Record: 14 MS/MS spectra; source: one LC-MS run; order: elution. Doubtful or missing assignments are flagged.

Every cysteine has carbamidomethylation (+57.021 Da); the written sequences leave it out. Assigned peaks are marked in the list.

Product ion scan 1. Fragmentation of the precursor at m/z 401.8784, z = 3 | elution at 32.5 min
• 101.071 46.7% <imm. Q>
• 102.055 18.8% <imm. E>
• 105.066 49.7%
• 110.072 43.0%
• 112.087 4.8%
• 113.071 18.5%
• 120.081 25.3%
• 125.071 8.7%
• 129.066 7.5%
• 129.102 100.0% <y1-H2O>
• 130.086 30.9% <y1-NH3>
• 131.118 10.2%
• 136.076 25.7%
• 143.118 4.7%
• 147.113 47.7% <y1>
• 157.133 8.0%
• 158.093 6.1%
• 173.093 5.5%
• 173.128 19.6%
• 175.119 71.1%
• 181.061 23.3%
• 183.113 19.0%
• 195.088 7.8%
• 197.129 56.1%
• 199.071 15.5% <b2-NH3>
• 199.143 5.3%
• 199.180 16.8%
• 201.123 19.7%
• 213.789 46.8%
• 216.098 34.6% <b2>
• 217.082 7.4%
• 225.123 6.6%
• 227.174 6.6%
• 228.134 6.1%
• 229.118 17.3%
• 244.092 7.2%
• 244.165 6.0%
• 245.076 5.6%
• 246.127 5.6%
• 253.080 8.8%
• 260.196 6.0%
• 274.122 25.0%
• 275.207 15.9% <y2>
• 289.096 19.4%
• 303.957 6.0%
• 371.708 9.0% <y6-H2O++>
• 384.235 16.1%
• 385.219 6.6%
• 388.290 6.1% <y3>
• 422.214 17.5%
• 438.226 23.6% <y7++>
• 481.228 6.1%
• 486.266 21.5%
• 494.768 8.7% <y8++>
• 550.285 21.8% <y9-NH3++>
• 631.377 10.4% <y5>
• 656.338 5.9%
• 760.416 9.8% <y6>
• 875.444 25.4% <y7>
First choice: SQLDEENLKK
Est. probability: 0.99
Next best: none close
PTMs: none; Protein match: Serine/threonine-protein kinase SIK3 (Sik3, Q6P4S6); Position in protein: 100-109; Protein's organism: Mus musculus; Neutral mass: 1202.613 Da

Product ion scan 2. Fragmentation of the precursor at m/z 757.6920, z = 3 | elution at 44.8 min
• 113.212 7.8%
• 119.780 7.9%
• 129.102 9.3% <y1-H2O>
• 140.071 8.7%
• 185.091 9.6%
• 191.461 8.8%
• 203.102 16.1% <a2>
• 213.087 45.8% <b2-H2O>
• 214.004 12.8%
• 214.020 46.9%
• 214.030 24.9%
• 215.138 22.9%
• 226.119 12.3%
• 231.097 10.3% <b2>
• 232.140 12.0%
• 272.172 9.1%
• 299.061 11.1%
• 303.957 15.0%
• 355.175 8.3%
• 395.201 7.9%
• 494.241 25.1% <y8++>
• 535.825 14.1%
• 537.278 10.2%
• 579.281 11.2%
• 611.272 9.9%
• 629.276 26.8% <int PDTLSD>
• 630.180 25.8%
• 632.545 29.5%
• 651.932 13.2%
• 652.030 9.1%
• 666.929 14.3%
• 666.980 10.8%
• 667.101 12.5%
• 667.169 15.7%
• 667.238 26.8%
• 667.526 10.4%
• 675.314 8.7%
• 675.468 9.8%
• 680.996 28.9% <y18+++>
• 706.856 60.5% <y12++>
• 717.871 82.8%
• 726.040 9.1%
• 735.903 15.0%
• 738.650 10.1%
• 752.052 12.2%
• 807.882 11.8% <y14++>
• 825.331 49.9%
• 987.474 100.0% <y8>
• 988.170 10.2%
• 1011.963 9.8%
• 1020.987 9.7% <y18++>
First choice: ETPDTLSDPQTVPEEEREAK
Est. probability: 0.60
Next best: none close
Neutral mass: 2270.054 Da

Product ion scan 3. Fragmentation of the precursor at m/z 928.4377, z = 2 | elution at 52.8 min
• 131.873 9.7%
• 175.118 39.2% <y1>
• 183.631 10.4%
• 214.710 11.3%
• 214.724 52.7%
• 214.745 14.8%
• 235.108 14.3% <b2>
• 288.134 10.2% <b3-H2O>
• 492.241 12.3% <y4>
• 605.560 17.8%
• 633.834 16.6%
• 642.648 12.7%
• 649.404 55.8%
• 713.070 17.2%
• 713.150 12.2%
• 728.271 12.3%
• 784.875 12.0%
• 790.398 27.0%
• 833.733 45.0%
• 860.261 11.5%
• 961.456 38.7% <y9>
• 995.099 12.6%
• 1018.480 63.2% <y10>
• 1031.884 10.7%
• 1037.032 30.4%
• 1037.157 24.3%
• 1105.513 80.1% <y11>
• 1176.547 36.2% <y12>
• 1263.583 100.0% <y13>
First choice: FSASSLSASGPESGVTTDR
Est. probability: 0.90
Next best: none close
PTMs: none; Protein match: ETS translocation variant 3 (Etv3, Q8R4Z4); Position in protein: 169-187; Protein's organism: Mus musculus; Neutral mass: 1854.861 Da

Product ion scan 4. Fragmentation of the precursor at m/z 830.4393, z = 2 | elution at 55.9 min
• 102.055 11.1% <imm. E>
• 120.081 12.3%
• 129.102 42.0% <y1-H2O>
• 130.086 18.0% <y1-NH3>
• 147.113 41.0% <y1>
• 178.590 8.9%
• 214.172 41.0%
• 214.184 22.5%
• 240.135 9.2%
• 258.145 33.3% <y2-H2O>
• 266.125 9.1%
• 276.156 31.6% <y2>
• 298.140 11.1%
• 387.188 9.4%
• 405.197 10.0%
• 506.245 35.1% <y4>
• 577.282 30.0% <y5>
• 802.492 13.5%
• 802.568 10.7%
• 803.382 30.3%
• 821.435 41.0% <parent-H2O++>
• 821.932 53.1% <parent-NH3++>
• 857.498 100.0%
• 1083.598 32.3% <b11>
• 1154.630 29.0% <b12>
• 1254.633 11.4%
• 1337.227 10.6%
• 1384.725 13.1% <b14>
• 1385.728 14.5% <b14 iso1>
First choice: SGKRTASAPNLAETEK
Est. probability: 0.80
Next best: SGKRTASAPNLATEEK, 0.10
The peaks leave doubt about the order of one residue pair.
Neutral mass: 1658.864 Da

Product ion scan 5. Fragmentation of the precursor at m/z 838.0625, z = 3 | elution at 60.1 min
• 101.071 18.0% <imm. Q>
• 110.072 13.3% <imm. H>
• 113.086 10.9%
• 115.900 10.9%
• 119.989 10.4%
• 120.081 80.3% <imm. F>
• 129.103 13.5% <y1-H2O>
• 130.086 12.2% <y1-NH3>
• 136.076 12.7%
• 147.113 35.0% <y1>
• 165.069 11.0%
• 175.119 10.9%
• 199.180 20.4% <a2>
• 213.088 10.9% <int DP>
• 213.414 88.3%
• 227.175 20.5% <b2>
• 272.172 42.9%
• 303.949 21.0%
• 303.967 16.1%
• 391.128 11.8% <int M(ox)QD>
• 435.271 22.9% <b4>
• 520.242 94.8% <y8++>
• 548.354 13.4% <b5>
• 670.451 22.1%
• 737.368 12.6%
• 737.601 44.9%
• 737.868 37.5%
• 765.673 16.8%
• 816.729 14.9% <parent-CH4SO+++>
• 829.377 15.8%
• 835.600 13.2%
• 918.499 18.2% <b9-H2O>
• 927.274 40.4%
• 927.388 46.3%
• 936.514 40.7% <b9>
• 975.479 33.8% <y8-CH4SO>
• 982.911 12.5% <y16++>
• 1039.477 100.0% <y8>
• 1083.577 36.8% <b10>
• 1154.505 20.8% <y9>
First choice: ILAHLTGTEFM(ox)QDPDEEFM(ox)KK
Est. probability: 0.90
Next best: none close
PTMs: oxidation on M11 and oxidation on M19; Protein match: PDZ and LIM domain protein 7 (Pdlim7, Q3TJD7); Position in protein: 169-189; Protein's organism: Mus musculus; Neutral mass: 2511.166 Da

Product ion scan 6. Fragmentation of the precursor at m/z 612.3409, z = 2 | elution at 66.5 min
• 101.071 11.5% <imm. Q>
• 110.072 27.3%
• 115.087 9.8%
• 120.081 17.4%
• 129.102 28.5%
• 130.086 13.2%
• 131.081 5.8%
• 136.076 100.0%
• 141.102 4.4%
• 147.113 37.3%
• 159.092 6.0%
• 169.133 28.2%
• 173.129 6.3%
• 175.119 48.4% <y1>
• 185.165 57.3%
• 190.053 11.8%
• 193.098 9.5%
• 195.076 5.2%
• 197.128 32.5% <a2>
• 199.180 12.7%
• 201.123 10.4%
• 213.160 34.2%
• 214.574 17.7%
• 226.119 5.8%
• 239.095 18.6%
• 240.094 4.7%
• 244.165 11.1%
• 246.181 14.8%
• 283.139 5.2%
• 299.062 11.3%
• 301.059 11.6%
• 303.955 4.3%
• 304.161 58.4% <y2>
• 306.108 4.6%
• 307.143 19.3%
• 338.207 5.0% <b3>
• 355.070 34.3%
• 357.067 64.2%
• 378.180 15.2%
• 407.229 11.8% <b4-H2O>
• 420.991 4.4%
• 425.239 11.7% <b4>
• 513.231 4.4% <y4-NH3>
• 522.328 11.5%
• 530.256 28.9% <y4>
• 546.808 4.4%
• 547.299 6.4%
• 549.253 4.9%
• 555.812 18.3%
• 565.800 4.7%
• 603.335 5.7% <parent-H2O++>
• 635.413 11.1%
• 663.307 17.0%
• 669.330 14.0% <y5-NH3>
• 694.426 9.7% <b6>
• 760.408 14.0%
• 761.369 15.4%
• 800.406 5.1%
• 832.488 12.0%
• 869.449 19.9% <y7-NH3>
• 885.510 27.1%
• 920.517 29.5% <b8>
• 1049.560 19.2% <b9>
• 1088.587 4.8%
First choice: (pyro)-QLLSLRPEER
Est. probability: 0.99
Next best: none close
PTMs: cyclisation to pyroglutamate on the N-terminus; Protein match: ATP-dependent DNA helicase Q4 (Recql4, Q75NR7); Position in protein: 1153-1162; Protein's organism: Mus musculus; Neutral mass: 1222.667 Da

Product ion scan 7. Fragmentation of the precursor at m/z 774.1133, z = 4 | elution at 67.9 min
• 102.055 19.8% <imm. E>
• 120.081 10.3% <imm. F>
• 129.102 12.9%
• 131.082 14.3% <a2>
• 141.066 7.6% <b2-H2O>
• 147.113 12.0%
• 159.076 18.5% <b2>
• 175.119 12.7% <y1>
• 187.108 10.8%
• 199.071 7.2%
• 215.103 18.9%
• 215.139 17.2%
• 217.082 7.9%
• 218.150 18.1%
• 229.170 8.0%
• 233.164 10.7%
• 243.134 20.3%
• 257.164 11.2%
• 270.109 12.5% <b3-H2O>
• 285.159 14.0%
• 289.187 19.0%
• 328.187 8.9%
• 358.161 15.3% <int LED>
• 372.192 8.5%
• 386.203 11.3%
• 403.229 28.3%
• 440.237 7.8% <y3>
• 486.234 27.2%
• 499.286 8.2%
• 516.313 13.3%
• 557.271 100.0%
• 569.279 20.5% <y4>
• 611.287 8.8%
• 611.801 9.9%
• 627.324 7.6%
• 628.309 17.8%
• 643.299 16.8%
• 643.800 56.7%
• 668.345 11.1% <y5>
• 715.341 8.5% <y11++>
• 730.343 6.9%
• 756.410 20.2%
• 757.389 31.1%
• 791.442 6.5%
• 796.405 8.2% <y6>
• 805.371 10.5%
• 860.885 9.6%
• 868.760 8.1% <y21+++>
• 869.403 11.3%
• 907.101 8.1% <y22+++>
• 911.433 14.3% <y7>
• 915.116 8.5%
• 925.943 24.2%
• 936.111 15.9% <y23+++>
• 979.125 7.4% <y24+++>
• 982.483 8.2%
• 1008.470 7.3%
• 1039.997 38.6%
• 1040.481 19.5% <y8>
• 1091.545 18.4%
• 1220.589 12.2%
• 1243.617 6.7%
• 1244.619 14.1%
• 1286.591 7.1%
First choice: ASESDAEIKDM(ox)KETIFELEDQVEQHR
Est. probability: 0.90
Next best: none close
PTMs: oxidation on M11; Protein match: Cytospin-B (Specc1, Q5SXY1); Position in protein: 651-676; Protein's organism: Mus musculus; Neutral mass: 3092.424 Da

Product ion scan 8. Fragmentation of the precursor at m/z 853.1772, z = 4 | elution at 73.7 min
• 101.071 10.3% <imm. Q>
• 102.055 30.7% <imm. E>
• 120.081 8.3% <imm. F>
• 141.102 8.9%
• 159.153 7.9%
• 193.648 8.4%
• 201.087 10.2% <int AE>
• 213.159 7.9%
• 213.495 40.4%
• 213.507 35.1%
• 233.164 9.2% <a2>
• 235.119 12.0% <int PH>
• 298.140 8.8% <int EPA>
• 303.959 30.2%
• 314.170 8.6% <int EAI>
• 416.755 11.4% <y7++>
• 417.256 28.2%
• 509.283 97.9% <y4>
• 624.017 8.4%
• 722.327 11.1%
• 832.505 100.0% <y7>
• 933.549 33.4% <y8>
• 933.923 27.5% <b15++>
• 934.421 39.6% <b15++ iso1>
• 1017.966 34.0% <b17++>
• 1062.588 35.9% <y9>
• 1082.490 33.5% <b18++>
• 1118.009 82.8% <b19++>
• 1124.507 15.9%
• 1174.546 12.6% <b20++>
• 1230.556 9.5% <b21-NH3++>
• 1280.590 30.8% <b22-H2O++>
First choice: LFEDLKEDDRTVEM(ox)EPAEAIETPLLPHQK
Est. probability: 0.90
Next best: none close
PTMs: oxidation on M14; Protein match: Helicase-like transcription factor (Hltf, Q6PCN7); Position in protein: 217-245; Protein's organism: Mus musculus; Neutral mass: 3408.680 Da

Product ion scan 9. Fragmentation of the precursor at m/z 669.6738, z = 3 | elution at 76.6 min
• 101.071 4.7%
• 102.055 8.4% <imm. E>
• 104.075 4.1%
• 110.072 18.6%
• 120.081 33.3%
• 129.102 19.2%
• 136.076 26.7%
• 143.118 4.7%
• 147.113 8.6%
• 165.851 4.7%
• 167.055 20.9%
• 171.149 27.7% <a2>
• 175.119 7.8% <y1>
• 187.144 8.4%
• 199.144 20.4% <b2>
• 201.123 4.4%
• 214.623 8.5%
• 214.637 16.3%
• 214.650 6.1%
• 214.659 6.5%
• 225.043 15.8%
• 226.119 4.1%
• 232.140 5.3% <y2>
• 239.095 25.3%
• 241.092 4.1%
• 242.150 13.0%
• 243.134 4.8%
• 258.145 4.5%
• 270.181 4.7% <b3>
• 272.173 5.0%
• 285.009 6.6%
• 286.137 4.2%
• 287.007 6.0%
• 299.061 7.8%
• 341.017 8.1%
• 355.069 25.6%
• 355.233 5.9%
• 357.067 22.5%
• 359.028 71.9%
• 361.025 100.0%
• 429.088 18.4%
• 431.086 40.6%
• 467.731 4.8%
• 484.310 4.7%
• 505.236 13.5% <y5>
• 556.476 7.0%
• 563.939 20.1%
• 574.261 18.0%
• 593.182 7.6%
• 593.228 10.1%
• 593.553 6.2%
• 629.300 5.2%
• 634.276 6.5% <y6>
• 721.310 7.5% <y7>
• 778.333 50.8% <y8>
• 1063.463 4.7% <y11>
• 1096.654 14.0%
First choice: VVASLLTLM(ox)DGIGSEGSEGR
Est. probability: 0.90
Next best: none close
PTMs: oxidation on M9; Protein match: ATPase family gene 2 protein homolog A (Afg2a, Q3UMC0); Position in protein: 473-492; Protein's organism: Mus musculus; Neutral mass: 2006.000 Da

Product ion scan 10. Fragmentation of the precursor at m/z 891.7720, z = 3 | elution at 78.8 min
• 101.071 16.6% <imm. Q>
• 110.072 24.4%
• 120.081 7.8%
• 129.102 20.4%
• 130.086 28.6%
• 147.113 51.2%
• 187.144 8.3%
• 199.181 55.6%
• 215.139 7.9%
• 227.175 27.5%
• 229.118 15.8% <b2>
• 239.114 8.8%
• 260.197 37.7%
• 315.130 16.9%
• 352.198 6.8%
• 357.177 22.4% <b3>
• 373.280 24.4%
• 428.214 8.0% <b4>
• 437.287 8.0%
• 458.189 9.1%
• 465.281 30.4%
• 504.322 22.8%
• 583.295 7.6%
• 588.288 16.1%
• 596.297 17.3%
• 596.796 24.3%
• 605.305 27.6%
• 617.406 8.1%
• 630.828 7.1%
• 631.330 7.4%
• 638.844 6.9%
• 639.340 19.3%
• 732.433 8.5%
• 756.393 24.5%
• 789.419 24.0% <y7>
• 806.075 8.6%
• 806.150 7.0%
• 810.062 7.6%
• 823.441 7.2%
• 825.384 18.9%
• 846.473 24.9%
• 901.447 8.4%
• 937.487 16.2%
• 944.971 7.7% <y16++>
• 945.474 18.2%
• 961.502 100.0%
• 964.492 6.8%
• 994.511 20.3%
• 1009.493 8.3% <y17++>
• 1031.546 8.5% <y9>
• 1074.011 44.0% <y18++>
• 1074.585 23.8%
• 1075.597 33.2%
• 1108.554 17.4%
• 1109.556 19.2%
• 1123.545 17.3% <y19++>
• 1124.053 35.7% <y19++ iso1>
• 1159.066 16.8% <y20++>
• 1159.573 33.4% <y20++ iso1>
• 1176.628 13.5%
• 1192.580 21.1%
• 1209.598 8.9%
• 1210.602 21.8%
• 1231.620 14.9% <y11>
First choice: IDQAVEEWDVEKAEELSNQLATR
Est. probability: 0.90
Next best: none close
PTMs: none; Protein match: Protein FAM204A (Fam204a, Q8C6C7); Position in protein: 161-183; Protein's organism: Mus musculus; Neutral mass: 2672.294 Da

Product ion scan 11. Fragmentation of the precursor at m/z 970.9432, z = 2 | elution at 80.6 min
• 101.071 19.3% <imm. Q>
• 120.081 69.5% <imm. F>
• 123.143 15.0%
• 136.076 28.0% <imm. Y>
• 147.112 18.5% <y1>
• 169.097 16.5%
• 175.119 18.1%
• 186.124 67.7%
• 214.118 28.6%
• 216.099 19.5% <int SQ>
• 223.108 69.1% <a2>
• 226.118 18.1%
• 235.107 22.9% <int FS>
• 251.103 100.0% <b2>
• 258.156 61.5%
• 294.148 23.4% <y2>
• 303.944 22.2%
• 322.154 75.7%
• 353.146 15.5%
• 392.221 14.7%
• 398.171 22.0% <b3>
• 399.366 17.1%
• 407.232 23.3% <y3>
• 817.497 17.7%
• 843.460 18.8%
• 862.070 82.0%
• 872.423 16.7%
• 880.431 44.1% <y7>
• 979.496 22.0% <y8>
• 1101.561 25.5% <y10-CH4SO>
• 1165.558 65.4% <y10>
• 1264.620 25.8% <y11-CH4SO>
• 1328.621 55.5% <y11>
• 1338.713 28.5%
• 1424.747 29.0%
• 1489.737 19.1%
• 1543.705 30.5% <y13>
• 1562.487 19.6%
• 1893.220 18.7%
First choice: SYFSQYGEVVDCVIM(ox)K
Est. probability: 0.99
Next best: none close
PTMs: oxidation on M15; Protein match: DAZ-associated protein 1 (Dazap1, Q9JII5); Position in protein: 28-43; Protein's organism: Mus musculus; Neutral mass: 1939.872 Da

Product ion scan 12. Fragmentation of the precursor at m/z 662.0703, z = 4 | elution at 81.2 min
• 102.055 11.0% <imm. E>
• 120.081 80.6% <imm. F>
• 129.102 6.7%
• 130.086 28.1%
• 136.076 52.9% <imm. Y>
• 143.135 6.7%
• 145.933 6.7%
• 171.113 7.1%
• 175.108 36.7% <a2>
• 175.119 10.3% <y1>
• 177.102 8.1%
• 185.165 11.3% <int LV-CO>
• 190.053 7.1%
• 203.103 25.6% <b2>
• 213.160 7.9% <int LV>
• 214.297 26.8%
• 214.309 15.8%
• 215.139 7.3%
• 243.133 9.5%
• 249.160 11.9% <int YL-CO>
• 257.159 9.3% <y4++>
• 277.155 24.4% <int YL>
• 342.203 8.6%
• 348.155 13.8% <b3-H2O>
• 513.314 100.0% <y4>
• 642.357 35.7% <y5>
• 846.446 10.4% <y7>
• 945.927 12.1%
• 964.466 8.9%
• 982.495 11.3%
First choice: TTYLVLDEADRM(ox)LDM(ox)GFEPQIR
Est. probability: 0.60
Next best: none close
Neutral mass: 2644.252 Da

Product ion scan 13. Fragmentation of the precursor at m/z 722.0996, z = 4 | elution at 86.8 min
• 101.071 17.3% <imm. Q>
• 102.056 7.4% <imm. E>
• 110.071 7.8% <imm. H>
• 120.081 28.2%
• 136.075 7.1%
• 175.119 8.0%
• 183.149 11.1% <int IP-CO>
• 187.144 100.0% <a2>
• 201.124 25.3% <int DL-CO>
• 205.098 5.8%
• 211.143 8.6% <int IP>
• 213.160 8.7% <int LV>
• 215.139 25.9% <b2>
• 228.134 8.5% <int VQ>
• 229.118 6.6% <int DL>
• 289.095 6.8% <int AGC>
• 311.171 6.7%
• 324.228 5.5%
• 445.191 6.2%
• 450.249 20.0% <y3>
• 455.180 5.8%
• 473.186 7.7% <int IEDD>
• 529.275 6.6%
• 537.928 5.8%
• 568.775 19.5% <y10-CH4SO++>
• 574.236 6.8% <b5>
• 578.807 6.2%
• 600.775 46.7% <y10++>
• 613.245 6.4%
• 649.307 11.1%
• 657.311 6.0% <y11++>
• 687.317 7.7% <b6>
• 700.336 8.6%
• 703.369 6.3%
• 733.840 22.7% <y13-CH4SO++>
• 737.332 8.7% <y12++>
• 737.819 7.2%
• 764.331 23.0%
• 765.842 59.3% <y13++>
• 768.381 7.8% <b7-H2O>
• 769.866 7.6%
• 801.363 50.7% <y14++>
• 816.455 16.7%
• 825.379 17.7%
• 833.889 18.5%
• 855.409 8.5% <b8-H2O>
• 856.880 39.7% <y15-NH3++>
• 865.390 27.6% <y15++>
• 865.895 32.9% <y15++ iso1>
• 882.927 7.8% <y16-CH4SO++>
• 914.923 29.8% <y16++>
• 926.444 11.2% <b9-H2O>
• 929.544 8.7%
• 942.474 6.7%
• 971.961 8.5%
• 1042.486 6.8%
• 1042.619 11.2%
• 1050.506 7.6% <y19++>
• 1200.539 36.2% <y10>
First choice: TIEDDLVSALVQAGCIPENHGTDM(ox)RK
Est. probability: 0.90
Next best: none close
PTMs: oxidation on M24; Protein match: Pseudouridylate synthase 1 homolog (Pus1, Q9WU56); Position in protein: 107-132; Protein's organism: Mus musculus; Neutral mass: 2884.369 Da

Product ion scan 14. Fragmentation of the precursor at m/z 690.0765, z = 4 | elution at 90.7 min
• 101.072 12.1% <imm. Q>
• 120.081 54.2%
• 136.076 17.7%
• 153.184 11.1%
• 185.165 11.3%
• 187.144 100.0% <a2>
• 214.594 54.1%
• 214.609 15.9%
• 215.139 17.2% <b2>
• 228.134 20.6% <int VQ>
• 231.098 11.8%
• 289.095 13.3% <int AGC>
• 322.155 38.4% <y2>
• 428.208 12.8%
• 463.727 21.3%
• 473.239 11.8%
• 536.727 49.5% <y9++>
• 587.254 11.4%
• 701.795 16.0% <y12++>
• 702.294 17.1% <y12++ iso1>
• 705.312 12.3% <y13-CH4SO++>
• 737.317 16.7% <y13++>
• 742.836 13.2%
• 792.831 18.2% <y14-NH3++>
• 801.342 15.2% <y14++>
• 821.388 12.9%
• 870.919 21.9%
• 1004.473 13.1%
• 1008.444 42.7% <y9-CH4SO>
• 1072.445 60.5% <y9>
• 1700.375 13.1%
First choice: TIEDDLVSALVQAGCIPENHGTDM(ox)R
Est. probability: 0.90
Next best: none close
PTMs: oxidation on M24; Protein match: Pseudouridylate synthase 1 homolog (Pus1, Q9WU56); Position in protein: 107-131; Protein's organism: Mus musculus; Neutral mass: 2756.277 Da

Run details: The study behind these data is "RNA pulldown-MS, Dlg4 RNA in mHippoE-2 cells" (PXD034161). Sample: Mus musculus. The study seeks RNA-binding proteins that prefer m6A-modified RNA, using a biotinylated RNA bait from a known m6A site in the Dlg4 (PSD-95) mRNA 3'-UTR. Lysates of a mouse hippocampal cell line were pulled down with m6A-RNA, unmodified A-RNA or no RNA, and the eluates were compared by proteomics. Recorded for this sample: strain: mHippoE-2; material: hippocampal cell line lysate; extract: RNA pulldown, streptavidin-agarose, biotin elution. Enzymatic digestion was performed using trypsin. Analysis was carried out on Q Exactive HF.